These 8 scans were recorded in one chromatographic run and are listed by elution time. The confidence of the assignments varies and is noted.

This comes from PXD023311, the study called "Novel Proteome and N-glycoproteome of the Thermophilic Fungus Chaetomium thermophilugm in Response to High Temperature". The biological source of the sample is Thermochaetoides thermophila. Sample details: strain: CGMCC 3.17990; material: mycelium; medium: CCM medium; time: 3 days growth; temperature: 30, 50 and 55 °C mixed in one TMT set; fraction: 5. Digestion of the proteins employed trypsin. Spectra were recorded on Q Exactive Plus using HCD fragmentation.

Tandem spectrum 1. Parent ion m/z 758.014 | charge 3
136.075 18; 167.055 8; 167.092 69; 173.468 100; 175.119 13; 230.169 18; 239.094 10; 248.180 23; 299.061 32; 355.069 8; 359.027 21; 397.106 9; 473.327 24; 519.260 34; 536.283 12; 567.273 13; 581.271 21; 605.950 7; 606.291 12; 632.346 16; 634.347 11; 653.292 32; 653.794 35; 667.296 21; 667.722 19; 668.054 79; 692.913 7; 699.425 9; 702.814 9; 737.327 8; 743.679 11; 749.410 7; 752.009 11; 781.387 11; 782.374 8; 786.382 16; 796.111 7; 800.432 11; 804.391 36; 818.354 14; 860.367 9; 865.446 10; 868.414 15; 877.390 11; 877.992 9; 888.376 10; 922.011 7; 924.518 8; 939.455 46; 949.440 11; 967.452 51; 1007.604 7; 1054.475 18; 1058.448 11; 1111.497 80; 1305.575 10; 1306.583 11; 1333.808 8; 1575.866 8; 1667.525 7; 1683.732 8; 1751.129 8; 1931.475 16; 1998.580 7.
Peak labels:
* 175.119 = y1 +R
* 536.283 = y4 +PTY
* 781.387 = y7 +GST
* 868.414 = y8 +S
* 939.455 = y9 +A
* 1054.475 = y10 +D
* 1111.497 = y11 +G
* 1305.575 = y12 +H[+57.0215]
* 653.292 = y12(2+)
* 877.390 = y16(2+)
* 519.260 = b3 +[+229.1629]-SSD
* 606.291 = b4 +S
* 804.391 = b6 +PT
* 967.452 = b7 +Y
* 581.271 = b8(2+) +H[+57.0215]
* 667.296 = b10(2+) +GD
* 702.814 = b11(2+) +A
* 818.354 = b14(2+) +SGS
* 786.382 = b6-H2O
* 949.440 = b7-H2O
* 737.327 = b12-H2O(2+)
* 752.009 = precursor-H2O(3+)
* 136.075 = imm Y
* 230.169 = intact tag
* 653.794 = y12(2+)+i
* 1306.583 = y12+i
Putative peptide: [+229.1629]-SSDSPTYH[+57.0215]GDASGSTPTYR
Reliability: 75%
Other possibilities: other (confidence 25%)

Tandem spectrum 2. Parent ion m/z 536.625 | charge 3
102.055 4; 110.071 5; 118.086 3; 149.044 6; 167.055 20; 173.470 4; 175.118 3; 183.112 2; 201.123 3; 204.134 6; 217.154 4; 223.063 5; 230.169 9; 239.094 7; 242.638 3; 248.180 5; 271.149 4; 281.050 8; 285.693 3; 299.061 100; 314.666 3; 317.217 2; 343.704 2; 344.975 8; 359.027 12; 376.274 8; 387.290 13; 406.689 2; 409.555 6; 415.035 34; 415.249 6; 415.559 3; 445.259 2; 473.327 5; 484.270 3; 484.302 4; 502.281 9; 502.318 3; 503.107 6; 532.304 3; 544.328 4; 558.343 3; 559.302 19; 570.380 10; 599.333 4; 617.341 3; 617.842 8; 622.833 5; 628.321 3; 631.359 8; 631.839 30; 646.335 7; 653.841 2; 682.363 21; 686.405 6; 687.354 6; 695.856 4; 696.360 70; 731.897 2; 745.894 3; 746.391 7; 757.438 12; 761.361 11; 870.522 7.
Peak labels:
* 118.086 = y1 +V
* 217.154 = y2 +V
* 415.249 = b3 +[+229.1629]-GAG
* 502.281 = b4 +S
* 559.302 = b5 +G
* 646.335 = b6 +S
* 631.839 = b9(2+) +D[+57.0215]SK[+229.1629]
* 696.360 = b10(2+) +E
* 745.894 = b11(2+) +V
* 484.270 = b4-H2O
* 628.321 = b6-H2O
* 622.833 = b9-H2O(2+)
* 687.354 = b10-H2O(2+)
* 599.333 = internal-D[+57.0215]SK[+229.1629]-H2O
* 617.341 = internal-D[+57.0215]SK[+229.1629]
* 746.391 = internal-D[+57.0215]SK[+229.1629]E
* 102.055 = imm E
* 230.169 = intact tag
Putative peptide: [+229.1629]-GAGSGSD[+57.0215]SK[+229.1629]EVV
Reliability: 40%
Other possibilities: [+229.1629]-GAGSGSDSK[+229.1629]E[+57.0215]VV (confidence 25%); other (confidence 35%)
Too few site-determining ions to place the modification firmly.

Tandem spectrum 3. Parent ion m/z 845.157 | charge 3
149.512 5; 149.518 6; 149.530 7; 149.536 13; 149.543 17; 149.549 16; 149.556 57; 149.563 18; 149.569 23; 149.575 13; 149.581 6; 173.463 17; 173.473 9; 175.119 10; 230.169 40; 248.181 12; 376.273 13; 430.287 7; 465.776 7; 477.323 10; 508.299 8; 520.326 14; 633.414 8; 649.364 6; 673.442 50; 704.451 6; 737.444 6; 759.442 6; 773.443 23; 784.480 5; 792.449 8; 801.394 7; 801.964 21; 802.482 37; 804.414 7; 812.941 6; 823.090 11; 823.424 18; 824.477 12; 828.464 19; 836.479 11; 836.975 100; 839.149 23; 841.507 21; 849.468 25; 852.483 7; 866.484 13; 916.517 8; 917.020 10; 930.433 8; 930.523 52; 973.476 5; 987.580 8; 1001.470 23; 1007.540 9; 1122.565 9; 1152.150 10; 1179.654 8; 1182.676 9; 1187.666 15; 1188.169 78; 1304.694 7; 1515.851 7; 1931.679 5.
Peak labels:
* 376.273 = y1 +K[+229.1629]
* 477.323 = y2 +T
* 673.442 = y4 +PV
* 987.580 = y6 +WQ
* 737.444 = y8(2+) +K[+229.1629]E
* 801.964 = y9(2+) +E
* 465.776 = b6(2+)
* 773.443 = b9(2+) +EK[+229.1629]E
* 866.484 = b10(2+) +W
* 784.480 = y5-NH3
* 839.149 = precursor-NH3(3+)
* 230.169 = intact tag
Putative peptide: [+229.1629]-GGGK[+229.1629]GDEK[+229.1629]EWQPVTK[+229.1629] at M+1
Reliability: 99%

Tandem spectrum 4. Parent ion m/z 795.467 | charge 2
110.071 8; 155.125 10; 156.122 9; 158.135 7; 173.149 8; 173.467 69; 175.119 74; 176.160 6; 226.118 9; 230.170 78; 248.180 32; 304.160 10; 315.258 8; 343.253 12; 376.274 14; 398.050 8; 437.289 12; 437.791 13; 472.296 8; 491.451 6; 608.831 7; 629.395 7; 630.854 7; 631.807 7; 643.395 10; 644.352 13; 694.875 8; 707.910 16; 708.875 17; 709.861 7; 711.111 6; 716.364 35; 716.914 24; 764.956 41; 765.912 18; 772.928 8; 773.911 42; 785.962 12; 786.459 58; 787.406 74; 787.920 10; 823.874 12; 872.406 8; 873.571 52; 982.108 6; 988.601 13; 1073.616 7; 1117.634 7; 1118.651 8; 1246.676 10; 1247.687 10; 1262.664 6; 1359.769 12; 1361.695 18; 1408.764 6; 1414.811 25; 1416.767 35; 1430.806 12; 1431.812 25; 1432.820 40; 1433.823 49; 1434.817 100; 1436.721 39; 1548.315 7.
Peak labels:
* 175.119 = y1 +R
* 304.160 = y2 +E
* 873.571 = y5 +K[+229.1629]VI
* 437.289 = y5(2+)
* 988.601 = y6 +D
* 1117.634 = y7 +E
* 1246.676 = y8 +E
* 343.253 = b1 +[+229.1629]-L
* 472.296 = b2 +E
* 716.364 = b4 +ED
* 1073.616 = b5 +K[+229.1629]
* 643.395 = b7(2+) +VI
* 1414.811 = b8 +E
* 707.910 = b8(2+)
* 315.258 = a1
* 785.962 = precursor-H2O(2+)
* 786.459 = precursor-NH3(2+)
* 230.170 = intact tag
* 437.791 = y5(2+)+i
* 1247.687 = y8+i
Putative peptide: [+229.1629]-LEEDK[+229.1629]VIER at M+1
Reliability: 99%

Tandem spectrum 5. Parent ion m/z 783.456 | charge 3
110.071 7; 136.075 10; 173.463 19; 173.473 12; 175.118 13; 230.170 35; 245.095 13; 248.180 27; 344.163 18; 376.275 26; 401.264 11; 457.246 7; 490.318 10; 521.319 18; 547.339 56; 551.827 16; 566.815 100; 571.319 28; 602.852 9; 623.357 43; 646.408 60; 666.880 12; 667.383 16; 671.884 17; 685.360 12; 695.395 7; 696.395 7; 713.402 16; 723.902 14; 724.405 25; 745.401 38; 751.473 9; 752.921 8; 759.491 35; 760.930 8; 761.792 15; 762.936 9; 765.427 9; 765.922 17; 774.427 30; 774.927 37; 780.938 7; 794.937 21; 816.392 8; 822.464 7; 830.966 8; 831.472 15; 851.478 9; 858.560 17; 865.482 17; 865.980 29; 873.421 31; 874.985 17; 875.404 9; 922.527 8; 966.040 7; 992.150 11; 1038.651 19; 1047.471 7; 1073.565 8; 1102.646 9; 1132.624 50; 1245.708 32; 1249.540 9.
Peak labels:
* 376.275 = y1 +K[+229.1629]
* 490.318 = y2 +N
* 547.339 = y3 +G
* 646.408 = y4 +V
* 759.491 = y5 +I
* 858.560 = y6 +V
* 1102.646 = y8 +PM[+15.9949]
* 551.827 = y8(2+)
* 401.264 = b3(2+) +[+229.1629]-VK[+229.1629]D
* 1132.624 = b6 +SED
* 566.815 = b6(2+)
* 1245.708 = b7 +I
* 623.357 = b7(2+)
* 671.884 = b8(2+) +P
* 745.401 = b9(2+) +M[+15.9949]
* 794.937 = b10(2+) +V
* 851.478 = b11(2+) +I
* 1038.651 = y8-CH4SO
* 761.792 = precursor-CH4SO(3+)
* 245.095 = internal-PM[+15.9949]
* 344.163 = internal-PM[+15.9949]V
* 457.246 = internal-IPM[+15.9949]V
* 230.170 = intact tag
Putative peptide: [+229.1629]-VK[+229.1629]DSEDIPM[+15.9949]VIVGNK[+229.1629] at M+1
Reliability: 99%

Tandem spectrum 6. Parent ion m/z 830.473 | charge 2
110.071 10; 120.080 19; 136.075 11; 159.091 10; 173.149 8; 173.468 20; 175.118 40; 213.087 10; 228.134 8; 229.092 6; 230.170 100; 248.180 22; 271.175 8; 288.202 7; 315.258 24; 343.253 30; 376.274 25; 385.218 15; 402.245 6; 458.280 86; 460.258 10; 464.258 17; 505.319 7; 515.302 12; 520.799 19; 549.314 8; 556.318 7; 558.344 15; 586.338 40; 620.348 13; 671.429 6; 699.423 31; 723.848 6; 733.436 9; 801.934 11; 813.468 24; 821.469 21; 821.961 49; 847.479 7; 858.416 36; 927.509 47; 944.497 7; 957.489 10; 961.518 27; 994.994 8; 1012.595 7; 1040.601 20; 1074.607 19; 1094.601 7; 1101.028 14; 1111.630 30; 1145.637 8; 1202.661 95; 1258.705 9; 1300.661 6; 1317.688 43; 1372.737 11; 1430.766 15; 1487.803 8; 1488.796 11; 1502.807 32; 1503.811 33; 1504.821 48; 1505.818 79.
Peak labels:
* 175.118 = y1 +R
* 288.202 = y2 +I
* 402.245 = y3 +N
* 549.314 = y4 +F
* 620.348 = y5 +A
* 733.436 = y6 +L
* 847.479 = y7 +N
* 961.518 = y8 +N
* 1074.607 = y9 +I
* 1145.637 = y10 +A
* 1202.661 = y11 +G
* 1317.688 = y12 +N[+0.9840]
* 343.253 = b1 +[+229.1629]-L
* 458.280 = b2 +N[+0.9840]
* 515.302 = b3 +G
* 586.338 = b4 +A
* 699.423 = b5 +I
* 813.468 = b6 +N
* 927.509 = b7 +N
* 1040.601 = b8 +L
* 1111.630 = b9 +A
* 1258.705 = b10 +F
* 1372.737 = b11 +N
* 271.175 = y2-NH3
* 385.218 = y3-NH3
* 944.497 = y8-NH3
* 1300.661 = y12-NH3
* 1094.601 = b9-NH3
* 315.258 = a1
* 558.344 = a4
* 671.429 = a5
* 1012.595 = a8
* 821.469 = precursor-H2O(2+)
* 821.961 = precursor-NH3(2+)
* 228.134 = internal-IN
* 229.092 = internal-NN
* 120.080 = imm F
* 230.170 = intact tag
Putative peptide: [+229.1629]-LN[+0.9840]GAINNLAFNIR
Reliability: 99%

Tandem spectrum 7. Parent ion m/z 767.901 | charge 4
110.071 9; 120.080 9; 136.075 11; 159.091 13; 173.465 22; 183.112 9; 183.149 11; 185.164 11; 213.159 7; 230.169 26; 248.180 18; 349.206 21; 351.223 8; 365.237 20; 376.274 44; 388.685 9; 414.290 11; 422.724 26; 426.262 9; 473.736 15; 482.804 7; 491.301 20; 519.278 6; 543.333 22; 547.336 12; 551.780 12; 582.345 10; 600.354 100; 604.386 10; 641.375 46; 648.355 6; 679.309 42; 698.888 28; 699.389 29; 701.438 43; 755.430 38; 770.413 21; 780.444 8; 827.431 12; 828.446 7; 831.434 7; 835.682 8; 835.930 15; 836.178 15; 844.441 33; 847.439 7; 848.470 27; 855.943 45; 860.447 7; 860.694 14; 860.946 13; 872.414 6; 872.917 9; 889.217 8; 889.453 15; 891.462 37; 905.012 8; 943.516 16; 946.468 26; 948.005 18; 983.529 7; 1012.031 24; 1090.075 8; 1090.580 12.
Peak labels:
* 376.274 = y1 +K[+229.1629]
* 648.355 = y9(2+)
* 770.413 = y11(2+) +PF
* 827.431 = y12(2+) +N
* 855.943 = y13(2+) +G
* 891.462 = y14(2+) +A
* 948.005 = y15(2+) +L
* 983.529 = y16(2+) +A
* 1012.031 = y17(2+) +G
* 1090.075 = y19(2+) +GV
* 519.278 = b3 +[+229.1629]-MSA
* 679.309 = b4 +C[+57.0215]
* 889.453 = b6 +PL
* 946.468 = b7 +G
* 847.439 = y13-NH3(2+)
* 120.080 = imm F
* 230.169 = intact tag
* 1090.580 = y19(2+)+i
Putative peptide: [+229.1629]-MSAC[+57.0215]PLGVGALAGNPFGIDREFMAK[+229.1629] at M+1
Reliability: 99%

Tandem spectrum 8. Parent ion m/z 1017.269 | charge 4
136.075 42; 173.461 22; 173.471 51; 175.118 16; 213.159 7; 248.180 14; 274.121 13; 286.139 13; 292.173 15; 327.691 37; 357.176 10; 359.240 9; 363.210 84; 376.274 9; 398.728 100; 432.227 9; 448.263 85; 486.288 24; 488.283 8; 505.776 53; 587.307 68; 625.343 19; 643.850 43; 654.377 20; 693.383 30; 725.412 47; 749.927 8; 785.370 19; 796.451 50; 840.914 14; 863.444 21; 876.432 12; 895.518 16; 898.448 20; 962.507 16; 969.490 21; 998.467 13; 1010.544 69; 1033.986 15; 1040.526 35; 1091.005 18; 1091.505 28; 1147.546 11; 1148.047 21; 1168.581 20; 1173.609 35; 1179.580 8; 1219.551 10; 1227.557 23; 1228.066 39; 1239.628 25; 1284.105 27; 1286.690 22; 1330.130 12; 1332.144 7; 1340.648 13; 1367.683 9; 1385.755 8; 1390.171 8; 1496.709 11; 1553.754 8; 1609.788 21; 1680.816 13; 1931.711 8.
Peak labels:
* 175.118 = y1 +R
* 359.240 = y3 +AL
* 488.283 = y4 +E
* 625.343 = y5 +H
* 785.370 = y6 +C[+57.0215]
* 898.448 = y7 +L
* 969.490 = y8 +A
* 1040.526 = y9 +A
* 1168.581 = y10 +Q
* 1239.628 = y11 +A
* 1367.683 = y12 +Q
* 1609.788 = y15 +GGQ
* 1680.816 = y16 +A
* 840.914 = y16(2+)
* 876.432 = y17(2+) +A
* 998.467 = y19(2+) +DE
* 1033.986 = y20(2+) +A
* 1091.005 = y21(2+) +N
* 1147.546 = y22(2+) +L
* 1227.557 = y23(2+) +C[+57.0215]
* 1284.105 = y24(2+) +I
* 1340.648 = y25(2+) +L
* 1390.171 = y26(2+) +V
* 486.288 = b3 +[+229.1629]-AAN
* 654.377 = b5 +PA
* 725.412 = b6 +A
* 796.451 = b7 +A
* 895.518 = b8 +V
* 1010.544 = b9 +D
* 1173.609 = b10 +Y
* 1286.690 = b11 +L
* 1385.755 = b12 +V
* 1332.144 = y25-NH3(2+)
* 213.159 = internal-LV
* 274.121 = internal-IC[+57.0215]
* 286.139 = internal-AVD
* 357.176 = internal-AAVD
* 136.075 = imm Y
* 1091.505 = y21(2+)+i
* 1148.047 = y22(2+)+i
* 1228.066 = y23(2+)+i
Putative peptide: [+229.1629]-AANPAAAVDYLVLIC[+57.0215]LNADEAAGGQQAQAALC[+57.0215]HEALR at M+1
Reliability: 99%